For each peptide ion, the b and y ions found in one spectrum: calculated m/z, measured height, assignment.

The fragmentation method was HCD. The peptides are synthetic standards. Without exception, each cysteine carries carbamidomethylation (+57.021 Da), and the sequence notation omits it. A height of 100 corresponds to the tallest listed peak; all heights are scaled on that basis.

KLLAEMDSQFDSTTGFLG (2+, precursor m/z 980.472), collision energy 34
1278.604;48 <b(11)> / 1163.577;45 <b(10)> / 1016.508;100 <b(9)> / 888.450;19 <b(8)> / 801.417;48 <b(7)> / 686.391;48 <b(6)> / 683.321;32 <b(12)++> / 639.805;28 <b(11)++> / 582.292;24 <b(10)++> / 555.350;69 <b(5)> /
426.307;29 <b(4)> / 355.270;57 <b(3)> / 242.186;39 <b(2)> / 189.123;95 <y(2)>

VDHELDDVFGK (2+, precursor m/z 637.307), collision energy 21
1127.500;3 <b(10)> / 1070.479;13 <b(9)> / 1059.510;3 <y(9)> / 922.452;18 <y(8)> / 824.342;13 <b(7)> / 793.409;19 <y(7)> / 709.315;8 <b(6)> / 680.325;9 <y(6)> / 594.288;9 <b(5)> / 587.772;22 <y(10)++> /
565.298;9 <y(5)> / 530.259;100 <y(9)++> / 481.204;16 <b(4)> / 450.271;12 <y(4)> / 352.162;17 <b(3)> / 351.203;10 <y(3)> / 215.103;2 <b(2)> / 204.134;12 <y(2)> / 147.113;5 <y(1)>

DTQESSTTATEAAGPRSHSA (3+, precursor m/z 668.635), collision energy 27
1255.603;2 <y(13)> / 1154.555;7 <y(12)> / 1083.518;9 <y(11)> / 982.470;8 <y(10)> / 894.411;19 <y(18)++> / 853.427;13 <y(9)> / 830.382;77 <y(17)++> / 782.390;17 <y(8)> / 765.861;100 <y(16)++> / 722.345;50 <y(15)++> /
711.353;22 <y(7)> / 678.829;36 <y(14)++> / 654.332;9 <y(6)> / 628.305;26 <y(13)++> / 577.781;19 <y(12)++> / 561.215;5 <b(5)> / 542.263;12 <y(11)++> / 491.739;4 <y(10)++> / 474.183;19 <b(4)> / 427.217;3 <y(9)++> /
401.178;2 <y(4)> / 391.699;2 <y(8)++> / 356.180;1 <y(7)++> / 345.140;18 <b(3)> / 314.146;2 <y(3)> / 217.082;20 <b(2)> / 177.087;6 <y(2)>

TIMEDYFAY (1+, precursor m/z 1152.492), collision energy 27
971.418;20 <b(8)> / 938.360;4 <y(7)> / 900.381;28 <b(7)> / 807.320;2 <y(6)> / 753.312;62 <b(6)> / 678.277;2 <y(5)> / 590.249;100 <b(5)> / 563.250;8 <y(4)> / 475.222;52 <b(4)> / 400.187;15 <y(3)> /
346.180;33 <b(3)> / 253.118;11 <y(2)> / 215.139;66 <b(2)> / 182.081;5 <y(1)>